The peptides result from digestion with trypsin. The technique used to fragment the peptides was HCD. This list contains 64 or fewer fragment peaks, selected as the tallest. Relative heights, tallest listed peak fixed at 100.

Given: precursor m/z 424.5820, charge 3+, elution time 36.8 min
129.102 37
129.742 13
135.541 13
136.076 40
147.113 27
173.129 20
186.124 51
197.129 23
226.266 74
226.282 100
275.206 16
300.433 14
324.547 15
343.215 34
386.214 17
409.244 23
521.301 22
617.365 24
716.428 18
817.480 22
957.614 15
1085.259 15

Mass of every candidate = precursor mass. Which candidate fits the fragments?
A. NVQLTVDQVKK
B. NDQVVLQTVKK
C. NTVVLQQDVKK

Candidate A: NVQLTVDQVKK. Ion types: b and y; matched: 6 for A, 2 for B and 3 for C.

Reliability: 0.99
Peaks accounted for: y1-H2O 129.102, y1 147.113, a2 186.124, y2 275.206, y7++ 409.244, y9-NH3++ 521.301, y5 617.365, y6 716.428, y7 817.480